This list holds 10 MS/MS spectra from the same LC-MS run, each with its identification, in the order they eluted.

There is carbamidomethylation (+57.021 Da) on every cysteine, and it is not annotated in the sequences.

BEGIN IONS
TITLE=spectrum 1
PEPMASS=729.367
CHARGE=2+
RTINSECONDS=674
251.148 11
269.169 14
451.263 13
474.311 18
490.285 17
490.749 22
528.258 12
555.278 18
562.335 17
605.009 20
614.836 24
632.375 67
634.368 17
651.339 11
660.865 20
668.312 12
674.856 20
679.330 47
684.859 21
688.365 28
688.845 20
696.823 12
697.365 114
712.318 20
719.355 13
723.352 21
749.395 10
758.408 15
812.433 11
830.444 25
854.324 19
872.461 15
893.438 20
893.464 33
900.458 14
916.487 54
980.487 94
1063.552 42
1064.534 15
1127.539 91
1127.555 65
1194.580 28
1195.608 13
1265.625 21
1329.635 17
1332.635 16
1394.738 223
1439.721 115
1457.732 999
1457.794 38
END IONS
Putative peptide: KAMFSNM[Oxidation]ASSLVR [90%]
Bond coverage: 7 of 12; Observed mass: 1456.719 Da; Order not fixed by the main ion series: A2-M3, A8-S9, S10-R13
Labelled peaks: 474.31 is y4+; 632.38 is y6+; 893.44 is y8+; 980.49 is y9+; 490.75 is y9++; 1127.56 is y10+; 1329.64 is y12+; 679.33 is b6+; 916.49 is y9-CH4SO+; 1063.55 is y10-CH4SO+; 555.28 is y10-H2O++; 1265.63 is b12-H2O+; 697.37 is parent-CH4SO++; 1457.73 is parent+

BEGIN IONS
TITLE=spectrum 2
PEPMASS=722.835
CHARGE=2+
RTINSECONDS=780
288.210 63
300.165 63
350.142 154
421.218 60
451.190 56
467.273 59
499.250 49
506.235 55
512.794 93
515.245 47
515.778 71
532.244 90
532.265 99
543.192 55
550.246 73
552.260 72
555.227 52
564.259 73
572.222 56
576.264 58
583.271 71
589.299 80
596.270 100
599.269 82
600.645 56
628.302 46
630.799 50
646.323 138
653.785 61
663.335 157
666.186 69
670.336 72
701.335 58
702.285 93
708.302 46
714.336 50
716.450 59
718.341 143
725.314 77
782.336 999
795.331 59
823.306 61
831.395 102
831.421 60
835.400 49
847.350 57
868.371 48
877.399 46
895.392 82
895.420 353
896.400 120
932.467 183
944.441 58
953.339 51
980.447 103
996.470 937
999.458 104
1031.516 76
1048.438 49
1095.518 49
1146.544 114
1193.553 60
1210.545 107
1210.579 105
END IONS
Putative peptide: SFDVTLGESTNM[Oxidation]K [99%]
Bond coverage: 5 of 12; Observed mass: 1443.655 Da; Order not fixed by the main ion series: S1-V4, S9-K13
Labelled peaks: 596.27 is y5+; 725.31 is y6+; 782.34 is y7+; 895.42 is y8+; 996.47 is y9+; 550.25 is b5+; 663.34 is b6+; 718.34 is y7-CH4SO+; 831.42 is y8-CH4SO+; 932.47 is y9-CH4SO+; 532.24 is b5-H2O+; 831.40 is b8-H2O+

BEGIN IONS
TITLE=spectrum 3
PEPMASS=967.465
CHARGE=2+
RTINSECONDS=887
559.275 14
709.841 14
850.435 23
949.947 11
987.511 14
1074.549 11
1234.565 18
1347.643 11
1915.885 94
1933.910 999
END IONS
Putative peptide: ESAVEALCSHETLNFAR [90%]
Bond coverage: 6 of 16; Observed mass: 1932.915 Da; Order not fixed by the main ion series: E1-E5, E11-R17
Labelled peaks: 850.44 is y7+; 987.51 is y8+; 1074.55 is y9+; 1234.57 is y10+; 1347.64 is y11+; 709.84 is y12++; 1933.91 is parent+

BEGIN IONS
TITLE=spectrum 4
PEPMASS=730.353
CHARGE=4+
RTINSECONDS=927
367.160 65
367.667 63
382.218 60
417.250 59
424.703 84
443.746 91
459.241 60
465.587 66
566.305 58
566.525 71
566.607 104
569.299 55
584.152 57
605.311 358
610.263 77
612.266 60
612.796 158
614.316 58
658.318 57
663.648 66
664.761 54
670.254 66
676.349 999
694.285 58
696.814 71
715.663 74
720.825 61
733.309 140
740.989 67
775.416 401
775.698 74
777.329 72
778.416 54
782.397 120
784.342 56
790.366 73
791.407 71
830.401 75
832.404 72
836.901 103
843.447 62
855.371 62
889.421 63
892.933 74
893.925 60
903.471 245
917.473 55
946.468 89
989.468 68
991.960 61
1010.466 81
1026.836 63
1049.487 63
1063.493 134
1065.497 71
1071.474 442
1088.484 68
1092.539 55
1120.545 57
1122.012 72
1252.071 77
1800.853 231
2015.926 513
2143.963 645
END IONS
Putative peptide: M[Oxidation]RHYEIVFMVHPDQSEQVAGMIER [90%]
Bond coverage: 7 of 23; Observed mass: 2917.383 Da; Order not fixed by the main ion series: M1-E5, I6-F8, M9-E16, G20-M21, I22-R24
Labelled peaks: 417.25 is y3+; 605.31 is y5+; 676.35 is y6+; 775.42 is y7+; 903.47 is y8+; 733.31 is b5+; 367.16 is b5++; 1092.54 is b8+; 2015.93 is b16+; 2143.96 is b17+; 1122.01 is b18++; 790.37 is y14-NH3++; 782.40 is b6-CH4SO+; 1063.49 is b17-H2O++

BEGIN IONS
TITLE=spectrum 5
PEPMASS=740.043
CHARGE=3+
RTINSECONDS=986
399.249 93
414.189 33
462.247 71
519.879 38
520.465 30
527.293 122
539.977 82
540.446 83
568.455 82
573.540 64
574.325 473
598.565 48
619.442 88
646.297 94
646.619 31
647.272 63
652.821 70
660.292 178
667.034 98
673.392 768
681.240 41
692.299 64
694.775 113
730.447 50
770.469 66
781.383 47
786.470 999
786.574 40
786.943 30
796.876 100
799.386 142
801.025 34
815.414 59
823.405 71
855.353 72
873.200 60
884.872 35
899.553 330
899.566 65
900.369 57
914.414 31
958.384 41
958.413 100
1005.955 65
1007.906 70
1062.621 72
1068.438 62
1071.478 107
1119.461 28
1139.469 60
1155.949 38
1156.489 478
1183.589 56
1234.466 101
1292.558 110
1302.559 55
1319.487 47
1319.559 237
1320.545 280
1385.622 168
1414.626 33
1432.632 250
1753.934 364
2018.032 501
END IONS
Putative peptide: AEYTPHVDAGDYIIVINAEK [90%]
Bond coverage: 7 of 19; Observed mass: 2217.107 Da; Order not fixed by the main ion series: A1-E2, Y3-T4, P5-D11, I16-K20
Labelled peaks: 574.33 is y5+; 673.39 is y6+; 786.47 is y7+; 899.55 is y8+; 1062.62 is y9+; 1753.93 is y16+; 2018.03 is y18+; 1156.49 is b11+; 1319.56 is b12+; 660.29 is b12++; 1432.63 is b13+; 1414.63 is b13-H2O+

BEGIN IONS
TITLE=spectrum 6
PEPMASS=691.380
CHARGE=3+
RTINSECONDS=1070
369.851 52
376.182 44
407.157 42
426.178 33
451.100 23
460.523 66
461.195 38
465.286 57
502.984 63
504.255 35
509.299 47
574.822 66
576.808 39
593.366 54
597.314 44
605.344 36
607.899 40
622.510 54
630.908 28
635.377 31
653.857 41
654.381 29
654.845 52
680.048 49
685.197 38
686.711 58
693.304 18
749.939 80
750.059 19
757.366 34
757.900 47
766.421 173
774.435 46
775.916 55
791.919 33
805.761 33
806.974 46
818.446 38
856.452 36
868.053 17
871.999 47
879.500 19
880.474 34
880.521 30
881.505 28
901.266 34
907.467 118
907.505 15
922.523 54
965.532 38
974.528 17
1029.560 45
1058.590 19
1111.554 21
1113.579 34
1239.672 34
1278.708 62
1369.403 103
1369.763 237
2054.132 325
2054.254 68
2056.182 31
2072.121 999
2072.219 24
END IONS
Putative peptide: ETTELKPGSLHIMLFDLK [90%]
Bond coverage: 7 of 17; Observed mass: 2071.118 Da; Order not fixed by the main ion series: E1-E4, K6-G8, S9-H11, F15-K18
Labelled peaks: 635.38 is y5+; 766.42 is y6+; 879.50 is y7+; 749.94 is y13++; 461.20 is b4+; 856.45 is b8+; 597.31 is b11++; 653.86 is b12++; 775.92 is b14++; 2072.12 is parent+

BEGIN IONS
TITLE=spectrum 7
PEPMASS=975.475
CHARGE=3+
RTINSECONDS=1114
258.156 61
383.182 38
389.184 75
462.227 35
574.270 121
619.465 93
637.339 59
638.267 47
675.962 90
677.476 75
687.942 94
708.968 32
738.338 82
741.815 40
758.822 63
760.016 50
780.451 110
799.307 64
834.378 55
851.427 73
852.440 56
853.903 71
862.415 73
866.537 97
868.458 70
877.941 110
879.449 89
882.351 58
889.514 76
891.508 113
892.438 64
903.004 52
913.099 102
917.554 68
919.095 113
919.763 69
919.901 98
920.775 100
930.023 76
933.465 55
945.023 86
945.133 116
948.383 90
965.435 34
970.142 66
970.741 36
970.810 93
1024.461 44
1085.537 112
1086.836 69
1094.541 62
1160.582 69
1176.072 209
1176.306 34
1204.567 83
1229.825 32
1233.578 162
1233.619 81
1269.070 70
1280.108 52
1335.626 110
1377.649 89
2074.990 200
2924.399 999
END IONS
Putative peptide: AVSMANYLDSDISFIHIDGTHGEIYR [90%]
Bond coverage: 9 of 25; Observed mass: 2923.403 Da; Order not fixed by the main ion series: A1-V2, S3-M4, A5-N6, S10-D11, I12-H16, I17-H21, G22-R26
Labelled peaks: 637.34 is y5+; 1160.58 is y10+; 879.45 is y15++; 2074.99 is y18+; 1094.54 is y19++; 1176.07 is y20++; 1377.65 is y24++; 389.18 is b4+; 574.27 is b6+; 965.44 is b9+; 1085.54 is y19-H2O++; 2924.40 is parent+

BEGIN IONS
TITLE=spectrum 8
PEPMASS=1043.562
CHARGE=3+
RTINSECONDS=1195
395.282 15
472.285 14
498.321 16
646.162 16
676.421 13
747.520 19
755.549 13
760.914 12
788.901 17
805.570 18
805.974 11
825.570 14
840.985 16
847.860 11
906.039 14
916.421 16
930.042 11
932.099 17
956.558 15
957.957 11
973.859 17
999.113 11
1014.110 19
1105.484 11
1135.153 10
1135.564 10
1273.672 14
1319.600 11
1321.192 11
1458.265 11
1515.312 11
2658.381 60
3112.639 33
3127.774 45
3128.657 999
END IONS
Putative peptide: VNIGLLHLLLQHTSASLTLNENCDPTVR [90%]
Bond coverage: 8 of 27; Observed mass: 3127.664 Da; Order not fixed by the main ion series: I3-Q11, T13-A15, S16-L17, L19-D24, P25-R28
Labelled peaks: 472.29 is y4+; 957.96 is y17++; 1458.27 is y26++; 1515.31 is y27++; 676.42 is b12++; 805.97 is b15++; 906.04 is b17++; 956.56 is b18++; 840.99 is b16-NH3++; 3128.66 is parent+

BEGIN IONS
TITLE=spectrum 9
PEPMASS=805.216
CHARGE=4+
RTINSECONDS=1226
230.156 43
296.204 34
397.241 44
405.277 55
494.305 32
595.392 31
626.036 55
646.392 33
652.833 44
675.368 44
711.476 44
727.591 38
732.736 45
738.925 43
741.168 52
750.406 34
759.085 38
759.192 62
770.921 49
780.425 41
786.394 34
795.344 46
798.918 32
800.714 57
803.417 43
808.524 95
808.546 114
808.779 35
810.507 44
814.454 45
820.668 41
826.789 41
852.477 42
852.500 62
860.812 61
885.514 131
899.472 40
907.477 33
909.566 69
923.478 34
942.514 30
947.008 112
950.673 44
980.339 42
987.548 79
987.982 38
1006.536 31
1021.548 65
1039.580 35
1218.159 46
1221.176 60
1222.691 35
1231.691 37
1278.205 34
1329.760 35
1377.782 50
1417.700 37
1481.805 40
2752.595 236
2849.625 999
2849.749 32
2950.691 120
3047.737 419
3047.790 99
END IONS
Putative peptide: GLPTPVVITVYSDRSFTFVTKTPPAAVLLK [90%]
Bond coverage: 10 of 29; Observed mass: 3216.835 Da; Order not fixed by the main ion series: G1-L2, V6-I8, T9-Y11, S12-D13, R14-K21, P24-K30
Labelled peaks: 711.48 is y7+; 808.52 is y8+; 909.57 is y9+; 626.04 is y17+++; 1039.58 is y19++; 1221.18 is y22++; 814.45 is y22+++; 2752.60 is y25+; 2849.63 is y26+; 2950.69 is y27+; 3047.74 is y28+; 987.55 is y18-NH3++; 646.39 is b7-H2O+; 1481.81 is b14-NH3+; 800.71 is parent-H2O++++

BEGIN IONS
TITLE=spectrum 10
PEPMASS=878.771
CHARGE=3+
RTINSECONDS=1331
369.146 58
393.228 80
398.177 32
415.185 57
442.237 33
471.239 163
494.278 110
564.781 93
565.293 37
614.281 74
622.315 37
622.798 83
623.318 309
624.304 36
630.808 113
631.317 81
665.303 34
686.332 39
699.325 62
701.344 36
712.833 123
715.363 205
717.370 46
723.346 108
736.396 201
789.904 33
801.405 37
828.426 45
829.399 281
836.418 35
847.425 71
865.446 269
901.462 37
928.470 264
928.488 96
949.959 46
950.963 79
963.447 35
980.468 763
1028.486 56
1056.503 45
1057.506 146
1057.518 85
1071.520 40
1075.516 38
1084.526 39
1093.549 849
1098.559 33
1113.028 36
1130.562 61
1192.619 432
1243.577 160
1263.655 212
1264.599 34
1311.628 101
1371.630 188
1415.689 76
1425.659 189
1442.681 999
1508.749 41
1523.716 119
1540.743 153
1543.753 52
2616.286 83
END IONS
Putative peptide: AHYVLMNVEADQAVIDELETAFR [99%]
Bond coverage: 16 of 22; Observed mass: 2633.291 Da; Order not fixed by the main ion series: A1-V4, L5-M6, A21-R23
Labelled peaks: 393.23 is y3+; 494.28 is y4+; 623.32 is y5+; 736.40 is y6+; 865.45 is y7+; 980.47 is y8+; 1093.55 is y9+; 1192.62 is y10+; 1263.66 is y11+; 471.24 is b4+; 715.36 is b6+; 829.40 is b7+; 928.47 is b8+; 1057.52 is b9+; 564.78 is b10++; 1243.58 is b11+; 1371.63 is b12+; 686.33 is b12++; 1442.68 is b13+; 949.96 is b17++; 847.43 is y7-H2O+; 963.45 is y8-NH3+; 1425.66 is b13-NH3+; 712.83 is b13-H2O++; 1523.72 is b14-H2O+; 1113.03 is b20-NH3++; 801.41 is a7+; 415.19 is internal-VEAD

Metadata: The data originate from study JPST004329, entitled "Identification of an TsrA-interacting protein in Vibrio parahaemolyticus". The sample: organism: Vibrio parahaemolyticus; strain: RIMD2210633. Cleaved with trypsin.